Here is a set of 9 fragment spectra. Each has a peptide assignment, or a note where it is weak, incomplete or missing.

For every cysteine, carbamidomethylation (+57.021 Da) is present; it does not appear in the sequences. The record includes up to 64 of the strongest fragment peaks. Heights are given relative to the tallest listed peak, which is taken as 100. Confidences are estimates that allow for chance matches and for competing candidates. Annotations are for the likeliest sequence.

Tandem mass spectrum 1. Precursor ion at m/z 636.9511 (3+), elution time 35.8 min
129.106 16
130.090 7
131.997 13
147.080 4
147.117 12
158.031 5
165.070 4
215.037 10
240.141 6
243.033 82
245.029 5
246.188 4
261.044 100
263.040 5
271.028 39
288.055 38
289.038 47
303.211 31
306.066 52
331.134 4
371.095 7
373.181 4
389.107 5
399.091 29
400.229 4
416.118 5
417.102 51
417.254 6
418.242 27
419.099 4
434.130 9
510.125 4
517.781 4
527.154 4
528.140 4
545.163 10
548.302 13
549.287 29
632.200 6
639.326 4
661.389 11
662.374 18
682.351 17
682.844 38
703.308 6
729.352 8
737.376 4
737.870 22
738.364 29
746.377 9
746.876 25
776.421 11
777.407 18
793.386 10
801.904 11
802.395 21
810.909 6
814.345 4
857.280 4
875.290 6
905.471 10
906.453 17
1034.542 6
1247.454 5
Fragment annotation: -
Peptide call: ECQQSNEKEDLMNGVK
Match probability: 60%
Neutral mass: 1907.831 Da

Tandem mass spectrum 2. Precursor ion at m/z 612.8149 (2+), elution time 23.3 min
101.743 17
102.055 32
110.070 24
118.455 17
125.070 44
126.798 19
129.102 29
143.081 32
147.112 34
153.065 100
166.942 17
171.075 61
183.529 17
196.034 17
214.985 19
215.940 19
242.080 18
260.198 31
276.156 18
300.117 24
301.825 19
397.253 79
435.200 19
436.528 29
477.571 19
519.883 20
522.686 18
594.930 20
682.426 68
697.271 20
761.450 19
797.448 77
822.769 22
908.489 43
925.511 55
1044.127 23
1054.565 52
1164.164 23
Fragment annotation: imm(E) = 102.055, imm(H) = 110.070, y1-H2O = 129.102, a2 = 143.081, y1 = 147.112, b2-H2O = 153.065, b2 = 171.075, y2 = 260.198, b3 = 300.117, y3 = 397.253, y6 = 682.426, b7-H2O = 697.271, y7 = 797.448, y8-NH3 = 908.489, y8 = 925.511, y9 = 1054.565
Peptide call: [Acetyl]-AGEQDATIHLK
Match probability: 99%
Chemical formula: C52H85N15O19 | Precursor error: +0.5 ppm | Matched intensity: 63% | Cleavages seen: 7 of 10 | Neutral mass: 1223.615 Da

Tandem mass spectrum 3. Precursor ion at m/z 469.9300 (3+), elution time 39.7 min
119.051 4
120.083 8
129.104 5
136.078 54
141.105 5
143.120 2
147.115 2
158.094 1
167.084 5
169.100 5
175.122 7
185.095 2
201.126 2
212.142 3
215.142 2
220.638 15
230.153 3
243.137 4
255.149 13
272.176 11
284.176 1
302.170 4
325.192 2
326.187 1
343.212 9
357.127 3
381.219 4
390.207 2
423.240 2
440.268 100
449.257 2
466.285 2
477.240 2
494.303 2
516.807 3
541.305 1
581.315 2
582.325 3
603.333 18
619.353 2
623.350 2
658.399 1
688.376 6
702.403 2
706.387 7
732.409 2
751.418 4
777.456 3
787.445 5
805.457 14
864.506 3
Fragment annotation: imm(F) = 120.083, imm(Y) = 136.078, internal-PA-CO = 141.105, y1-NH3 = 158.094, internal-PA = 169.100, y1 = 175.122, b2-H2O = 212.142, internal-LE-CO = 215.142, y4++ = 220.638, b2 = 230.153, internal-LE = 243.137, y2-NH3 = 255.149, y2 = 272.176, y5++ = 302.170, y3-NH3 = 326.187, y3 = 343.212, internal-LEF = 390.207, y4-NH3 = 423.240, y4 = 440.268, internal-LEFS = 477.240, y5 = 603.333, b5 = 619.353, b6-H2O = 688.376, y6 = 702.403, b6 = 706.387, b7-H2O = 787.445, b7 = 805.457
Peptide call: TKLEFSVYPAPR
Match probability: 98%
Chemical formula: C66H102N16O18 | Precursor error: +8.8 ppm | Matched intensity: 83% | Cleavages seen: 8 of 11 | Neutral mass: 1406.768 Da

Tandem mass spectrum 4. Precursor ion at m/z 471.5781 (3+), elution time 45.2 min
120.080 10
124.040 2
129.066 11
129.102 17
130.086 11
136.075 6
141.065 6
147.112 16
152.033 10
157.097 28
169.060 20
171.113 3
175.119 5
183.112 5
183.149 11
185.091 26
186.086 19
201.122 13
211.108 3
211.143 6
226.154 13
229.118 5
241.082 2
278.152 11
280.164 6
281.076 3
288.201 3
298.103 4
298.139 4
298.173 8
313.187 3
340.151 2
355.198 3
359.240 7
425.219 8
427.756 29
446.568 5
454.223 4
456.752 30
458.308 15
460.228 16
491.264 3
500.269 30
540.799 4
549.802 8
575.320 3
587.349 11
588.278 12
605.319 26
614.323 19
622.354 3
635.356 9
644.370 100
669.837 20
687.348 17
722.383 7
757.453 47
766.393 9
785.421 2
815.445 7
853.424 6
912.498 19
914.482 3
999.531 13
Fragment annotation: imm(F) = 120.080, y1-H2O = 129.102, y1-NH3 = 130.086, imm(Y) = 136.075, y1 = 147.112, internal-SP-CO = 157.097, b2-NH3 = 169.060, internal-SP = 185.091, b2 = 186.086, internal-EV-CO = 201.122, internal-EV-H2O = 211.108, internal-PK = 226.154, internal-EV = 229.118, y2 = 278.152, b3-NH3 = 298.103, internal-SPK = 313.187, y3 = 425.219, y7++ = 456.752, y8-H2O++ = 491.264, y8++ = 500.269, y9-H2O++ = 540.799, y9++ = 549.802, y4 = 588.278, y10-H2O++ = 605.319, y10++ = 614.323, internal-PKVYF = 635.356, y11-NH3++ = 669.837, y5 = 687.348, internal-PKVYFM = 766.393, y6 = 815.445, y7 = 912.498, y8 = 999.531
Peptide call: GQEVSPKVYFMK
Match probability: 99%
Chemical formula: C65H101N15O18S | Precursor error: -3.2 ppm | Matched intensity: 56% | Cleavages seen: 10 of 11 | Neutral mass: 1411.712 Da

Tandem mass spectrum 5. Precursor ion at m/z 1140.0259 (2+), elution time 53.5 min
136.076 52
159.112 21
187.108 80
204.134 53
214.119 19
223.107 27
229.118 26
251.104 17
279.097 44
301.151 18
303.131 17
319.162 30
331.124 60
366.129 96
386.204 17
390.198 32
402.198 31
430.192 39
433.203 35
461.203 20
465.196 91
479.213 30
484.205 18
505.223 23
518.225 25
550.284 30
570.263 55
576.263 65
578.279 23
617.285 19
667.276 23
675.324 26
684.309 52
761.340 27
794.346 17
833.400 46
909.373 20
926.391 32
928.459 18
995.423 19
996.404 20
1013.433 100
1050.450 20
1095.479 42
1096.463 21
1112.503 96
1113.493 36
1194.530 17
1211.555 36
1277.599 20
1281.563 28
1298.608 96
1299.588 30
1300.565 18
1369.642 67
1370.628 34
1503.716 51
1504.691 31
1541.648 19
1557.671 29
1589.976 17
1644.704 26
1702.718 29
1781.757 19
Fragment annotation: imm(Y) = 136.076, a2 = 159.112, b2 = 187.108, y2 = 204.134, internal-SY-CO = 223.107, internal-DL = 229.118, internal-SY = 251.104, internal-YD = 279.097, y3-H2O = 301.151, y3 = 319.162, internal-SYD = 366.129, y4 = 433.203, b4 = 465.196, internal-SYDL = 479.213, a5 = 550.284, y5 = 570.263, b5 = 578.279, b6-H2O = 617.285, y6-NH3 = 667.276, y6 = 684.309, b8-H2O = 761.340, y7-H2O = 794.346, y8-NH3 = 909.373, y9-H2O = 995.423, y9-NH3 = 996.404, y9 = 1013.433, b11-H2O = 1050.450, y10-NH3 = 1095.479, y10 = 1112.503, y12-NH3 = 1281.563, y12 = 1298.608, y13 = 1369.642
Peptide call: VSYDLGSGMASVVSNQNHNDGK
Match probability: 99%
Chemical formula: C93H147N29O36S | Precursor error: +3.9 ppm | Matched intensity: 60% | Cleavages seen: 12 of 21 | Neutral mass: 2278.037 Da

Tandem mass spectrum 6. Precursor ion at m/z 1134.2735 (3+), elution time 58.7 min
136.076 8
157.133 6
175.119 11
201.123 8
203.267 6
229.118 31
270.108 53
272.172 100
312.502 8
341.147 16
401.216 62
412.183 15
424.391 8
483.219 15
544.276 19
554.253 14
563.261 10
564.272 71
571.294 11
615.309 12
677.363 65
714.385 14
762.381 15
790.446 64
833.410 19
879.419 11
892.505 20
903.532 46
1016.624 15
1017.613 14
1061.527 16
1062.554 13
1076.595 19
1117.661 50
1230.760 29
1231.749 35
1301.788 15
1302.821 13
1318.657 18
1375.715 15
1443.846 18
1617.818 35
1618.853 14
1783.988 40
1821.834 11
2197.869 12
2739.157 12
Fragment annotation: imm(Y) = 136.076, y1 = 175.119, a2 = 201.123, b2 = 229.118, internal-PGD = 270.108, y2 = 272.172, internal-PGDA = 341.147, y3 = 401.216, internal-PGDAA = 412.183, internal-PGDAAA = 483.219, internal-PGFLE = 544.276, y4 = 564.272, y5 = 677.363, b7 = 714.385, y6 = 790.446, y17++ = 892.505, y7 = 903.532, y8 = 1016.624, b10 = 1061.527, y9 = 1117.661, y10 = 1230.760, y11 = 1301.788, y13 = 1443.846, b16 = 1617.818, y17 = 1783.988
Peptide call: DLAPGFLEAFATAALEPGDAAAALTLLLLYEPR
Match probability: 98%
Chemical formula: C158H246N36O47 | Precursor error: +0.6 ppm | Matched intensity: 74% | Cleavages seen: 16 of 32 | Neutral mass: 3399.799 Da

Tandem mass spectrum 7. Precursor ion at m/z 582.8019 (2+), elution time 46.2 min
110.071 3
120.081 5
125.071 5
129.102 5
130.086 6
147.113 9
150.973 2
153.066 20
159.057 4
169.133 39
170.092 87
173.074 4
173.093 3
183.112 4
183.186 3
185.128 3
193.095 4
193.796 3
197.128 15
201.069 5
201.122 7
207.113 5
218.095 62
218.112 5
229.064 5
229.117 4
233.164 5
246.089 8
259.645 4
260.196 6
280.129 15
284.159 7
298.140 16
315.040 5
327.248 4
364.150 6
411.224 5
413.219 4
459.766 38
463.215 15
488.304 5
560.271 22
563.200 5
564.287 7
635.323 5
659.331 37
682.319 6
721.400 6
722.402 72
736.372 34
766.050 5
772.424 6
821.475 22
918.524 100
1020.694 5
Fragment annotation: imm(F) = 120.081, y1-H2O = 129.102, y1-NH3 = 130.086, y1 = 147.113, internal-PV-CO = 169.133, internal-PV = 197.128, internal-EV-CO = 201.122, a2 = 218.095, b2-NH3 = 229.064, internal-EV = 229.117, b2 = 246.089, y2 = 260.196, internal-PVS = 284.159, internal-SFE = 364.150, y8++ = 459.766, internal-VSFE = 463.215, y4 = 488.304, internal-PVSFE = 560.271, y6 = 722.402, y7 = 821.475, y8 = 918.524
Peptide call: NMPVSFEVIK with an M+1 precursor
Match probability: 70%
Could also be: N[Deamidated]MPVSFEVIK 20%
Deamidation and a 13C precursor both add about 1 Da.
Neutral mass: 1163.589 Da (M+1 peak)

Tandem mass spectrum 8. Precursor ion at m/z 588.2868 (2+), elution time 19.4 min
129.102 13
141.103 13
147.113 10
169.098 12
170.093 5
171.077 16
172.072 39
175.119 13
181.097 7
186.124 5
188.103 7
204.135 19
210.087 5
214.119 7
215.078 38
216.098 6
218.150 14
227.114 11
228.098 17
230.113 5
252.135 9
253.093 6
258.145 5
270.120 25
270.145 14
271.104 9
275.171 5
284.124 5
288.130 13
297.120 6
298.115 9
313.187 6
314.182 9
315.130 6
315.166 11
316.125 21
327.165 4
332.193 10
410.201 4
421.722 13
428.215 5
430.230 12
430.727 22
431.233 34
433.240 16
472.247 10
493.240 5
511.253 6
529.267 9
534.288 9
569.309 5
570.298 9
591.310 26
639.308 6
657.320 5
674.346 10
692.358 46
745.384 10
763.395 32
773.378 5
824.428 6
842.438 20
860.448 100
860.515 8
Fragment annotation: y1-H2O = 129.102, internal-PA-CO = 141.103, y1 = 147.113, internal-PA = 169.098, y2-H2O = 186.124, internal-NT-CO = 188.103, y2 = 204.135, b2 = 215.078, internal-NT = 216.098, internal-TQ = 230.113, internal-TPA-H2O = 252.135, internal-TPA = 270.145, a3 = 288.130, b3-H2O = 298.115, y3-H2O = 314.182, y3-NH3 = 315.166, b3 = 316.125, internal-PATG = 327.165, y3 = 332.193, y9-H2O++ = 421.722, internal-PATGT = 428.215, y9++ = 430.727, y4 = 433.240, y10-H2O++ = 472.247, y11-H2O++ = 529.267, y5 = 534.288, y6 = 591.310, y7-H2O = 674.346, y7 = 692.358, y8-H2O = 745.384, y8 = 763.395, y9-H2O = 842.438, y9 = 860.448
Peptide call: [Carbamyl]-GNTPATGTTQGK
Match probability: 99%
Chemical formula: C46H78N16O20 | Precursor error: +1.0 ppm | Matched intensity: 64% | Cleavages seen: 10 of 11 | Neutral mass: 1174.559 Da

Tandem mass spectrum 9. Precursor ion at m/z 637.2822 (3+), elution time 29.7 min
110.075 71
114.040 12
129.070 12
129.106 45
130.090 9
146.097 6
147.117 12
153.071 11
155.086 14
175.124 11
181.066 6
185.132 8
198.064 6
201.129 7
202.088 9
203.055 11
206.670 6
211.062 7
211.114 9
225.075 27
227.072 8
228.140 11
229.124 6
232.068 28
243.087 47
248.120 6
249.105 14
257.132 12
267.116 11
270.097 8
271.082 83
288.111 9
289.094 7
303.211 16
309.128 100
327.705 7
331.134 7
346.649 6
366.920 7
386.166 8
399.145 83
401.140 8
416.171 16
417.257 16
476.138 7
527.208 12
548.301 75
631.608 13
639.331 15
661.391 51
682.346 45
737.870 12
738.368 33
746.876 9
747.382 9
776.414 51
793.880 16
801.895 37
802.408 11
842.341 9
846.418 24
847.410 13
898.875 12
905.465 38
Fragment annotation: precursor-NH3+++ = 631.608
Peptide call: ECQQSNEKEDLMN[Deamidated]GVK
Match probability: 35%
Could also be: ECQQSNEKEDLMNGVK with an M+1 precursor 15%; ECQQSN[Deamidated]EKEDLMNGVK 5%
Neutral mass: 1908.825 Da

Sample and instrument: Organism: Homo sapiens. Digested with trypsin. Fragmented using HCD.